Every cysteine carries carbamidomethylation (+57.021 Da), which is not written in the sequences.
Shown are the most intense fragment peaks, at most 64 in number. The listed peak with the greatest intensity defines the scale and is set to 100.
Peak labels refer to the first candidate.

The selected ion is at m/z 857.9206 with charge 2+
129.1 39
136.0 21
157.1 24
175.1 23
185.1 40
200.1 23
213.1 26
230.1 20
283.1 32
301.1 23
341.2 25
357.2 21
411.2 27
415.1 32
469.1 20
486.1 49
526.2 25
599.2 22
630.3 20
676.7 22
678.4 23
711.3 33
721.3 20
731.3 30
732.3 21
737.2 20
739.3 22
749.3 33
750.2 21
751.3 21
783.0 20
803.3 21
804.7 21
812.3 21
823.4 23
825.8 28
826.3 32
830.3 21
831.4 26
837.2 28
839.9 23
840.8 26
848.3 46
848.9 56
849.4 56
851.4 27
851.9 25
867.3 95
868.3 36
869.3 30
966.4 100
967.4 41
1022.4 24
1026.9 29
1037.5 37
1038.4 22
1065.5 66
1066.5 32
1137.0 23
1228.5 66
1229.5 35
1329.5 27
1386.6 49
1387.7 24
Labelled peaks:
y9 966.4
y8 867.3
y11 1228.5
y10 1065.5
prec-H2O 2+ 848.9
y13 1386.6
b9 848.3
y9 13C 967.4
y1-H2O 129.1
y8 13C 868.3
y11 13C 1229.5
y6 711.3
b8 749.3
y10 13C 1066.5
b8-H2O 731.3
y12 1329.5
y3 411.2
y4 526.2
y13 13C 1387.7
a4 301.1
b9-H2O 830.3
immonium Y 136.0
b8 13C 750.2
b6-H2O 469.1
b3 230.1
a8 721.3
Interpretation: GDGVGTYVVGVNADTYK 0.99
Elemental formula: C75H115N19O27; Monoisotopic mass: 1713.8210 Da; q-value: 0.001; Precursor neutral mass: 1713.827 Da; Residues whose order the peaks leave open: G1-G3, G10-V11, N12-A13, T15-K17

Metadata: Recorded for this sample: organism: marine plankton community; material: filtered near-surface seawater particles. For digestion, trypsin was used. Mass spectrometer: Orbitrap Fusion. The fragment scans are low resolution (about ±0.5 m/z).